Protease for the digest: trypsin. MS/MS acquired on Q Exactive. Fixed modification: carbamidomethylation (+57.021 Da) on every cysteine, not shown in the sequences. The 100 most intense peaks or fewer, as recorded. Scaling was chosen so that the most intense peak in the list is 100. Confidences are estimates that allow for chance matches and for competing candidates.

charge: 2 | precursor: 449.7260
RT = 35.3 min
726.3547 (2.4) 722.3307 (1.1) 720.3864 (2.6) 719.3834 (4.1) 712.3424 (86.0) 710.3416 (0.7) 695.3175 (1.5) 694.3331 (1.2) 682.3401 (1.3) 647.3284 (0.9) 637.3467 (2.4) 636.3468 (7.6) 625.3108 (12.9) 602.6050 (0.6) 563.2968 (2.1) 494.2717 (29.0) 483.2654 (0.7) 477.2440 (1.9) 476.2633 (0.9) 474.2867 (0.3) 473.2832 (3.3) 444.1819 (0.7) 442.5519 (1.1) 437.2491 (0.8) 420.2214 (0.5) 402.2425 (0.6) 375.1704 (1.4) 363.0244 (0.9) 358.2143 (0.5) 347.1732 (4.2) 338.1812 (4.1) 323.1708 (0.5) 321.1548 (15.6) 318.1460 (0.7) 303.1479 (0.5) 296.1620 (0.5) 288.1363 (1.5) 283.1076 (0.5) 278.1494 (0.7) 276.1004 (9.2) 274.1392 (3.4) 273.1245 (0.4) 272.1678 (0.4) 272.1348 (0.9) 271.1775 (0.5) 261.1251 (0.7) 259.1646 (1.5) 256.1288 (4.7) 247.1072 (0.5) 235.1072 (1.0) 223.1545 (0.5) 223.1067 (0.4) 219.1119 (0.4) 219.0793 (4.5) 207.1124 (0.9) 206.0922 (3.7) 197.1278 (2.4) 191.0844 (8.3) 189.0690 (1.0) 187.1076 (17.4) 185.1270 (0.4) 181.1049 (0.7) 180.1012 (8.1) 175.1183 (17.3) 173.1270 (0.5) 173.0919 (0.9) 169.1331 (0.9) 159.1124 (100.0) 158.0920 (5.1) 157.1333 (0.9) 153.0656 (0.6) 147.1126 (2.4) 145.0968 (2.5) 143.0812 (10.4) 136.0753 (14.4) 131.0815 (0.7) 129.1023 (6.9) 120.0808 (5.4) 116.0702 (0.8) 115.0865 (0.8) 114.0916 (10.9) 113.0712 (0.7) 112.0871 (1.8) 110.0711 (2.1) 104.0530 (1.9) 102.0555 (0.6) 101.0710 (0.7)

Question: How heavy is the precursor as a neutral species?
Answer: Taking the proton mass 1.00728 off the m/z and then multiplying by 2 gives 897.437 Da.

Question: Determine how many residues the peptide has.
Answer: The peptide is 8 residues long.

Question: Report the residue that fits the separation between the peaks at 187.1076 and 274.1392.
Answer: With a residue mass of 87.0320, serine (S) matches the gap of 87.0316.

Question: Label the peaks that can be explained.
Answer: 104.05 -> imm M, 112.09 -> imm R-NH3, 136.08 -> imm Y, 158.09 -> y1-NH3, 159.11 -> a2, 175.12 -> y1, 187.11 -> b2, 189.07 -> internal MG, 191.08 -> internal SM-CO, 219.08 -> internal SM, 256.13 -> b3-H2O, 274.14 -> b3, 276.10 -> internal SMG, 288.14 -> internal MGV, 318.15 -> internal VSM, 321.15 -> y2-NH3, 338.18 -> y2, 375.17 -> internal VSMG, 420.22 -> y3-NH3, 437.25 -> y3, 476.26 -> y4-H2O, 477.24 -> y4-NH3, 494.27 -> y4, 625.31 -> y5, 694.33 -> y6-H2O, 695.32 -> y6-NH3, 712.34 -> y6

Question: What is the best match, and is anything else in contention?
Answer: SVSMGVYR
Estimated probability: 99%

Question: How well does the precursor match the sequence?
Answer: The m/z should be 449.7262 in theory, so the error is -0.4 ppm.

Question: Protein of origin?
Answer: Phenylalanine--tRNA ligase beta subunit (pheT, A0AA87NP38, Treponema medium), residues 152 to 159; number of other genes with the same peptide: 1.

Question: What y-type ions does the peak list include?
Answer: y1, y2, y3, y4, y5 and y6.

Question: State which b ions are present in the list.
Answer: b2 and b3.